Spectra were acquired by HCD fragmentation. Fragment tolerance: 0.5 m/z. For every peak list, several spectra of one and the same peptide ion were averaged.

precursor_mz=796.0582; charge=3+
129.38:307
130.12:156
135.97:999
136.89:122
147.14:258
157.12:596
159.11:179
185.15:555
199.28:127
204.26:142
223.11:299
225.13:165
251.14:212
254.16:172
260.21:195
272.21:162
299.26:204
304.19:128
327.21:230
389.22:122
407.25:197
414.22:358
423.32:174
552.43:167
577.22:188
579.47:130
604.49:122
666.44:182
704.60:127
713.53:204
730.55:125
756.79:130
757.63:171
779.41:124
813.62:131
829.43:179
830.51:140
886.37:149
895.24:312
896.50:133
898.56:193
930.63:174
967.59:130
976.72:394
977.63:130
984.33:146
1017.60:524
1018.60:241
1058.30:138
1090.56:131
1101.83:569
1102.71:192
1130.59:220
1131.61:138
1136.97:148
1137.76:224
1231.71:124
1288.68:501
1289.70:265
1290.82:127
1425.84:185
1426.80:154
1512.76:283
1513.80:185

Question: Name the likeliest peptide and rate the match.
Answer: IASYYYISHGTISTYNEYLK
P(correct): 0.99

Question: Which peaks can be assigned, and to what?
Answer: 130.12 (y1-NH3); 135.97 (immonium Y); 147.14 (y1); 157.12 (a2); 185.15 (b2); 254.16 (b3-H2O); 260.21 (y2); 272.21 (b3); 407.25 (a4); 423.32 (y3); 552.43 (y4); 666.44 (y5); 713.53 (y12^2+); 756.79 (y13^2+); 779.41 (b14^2+); 813.62 (y14^2+); 829.43 (y6); 895.24 (y15^2+); 930.63 (y7); 967.59 (y16-H2O^2+); 976.72 (y16^2+); 1017.60 (y8); 1018.60 (y8 isotope); 1058.30 (y17^2+); 1101.83 (y18^2+); 1130.59 (y9); 1131.61 (y9 isotope); 1136.97 (y19^2+); 1231.71 (y10); 1288.68 (y11); 1289.70 (y11 isotope); 1425.84 (y12); 1426.80 (y12 isotope); 1512.76 (y13); 1513.80 (y13 isotope)

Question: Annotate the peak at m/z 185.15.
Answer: mz=185.15; ion=b2; description=the first 2 residues (IA), charge 1+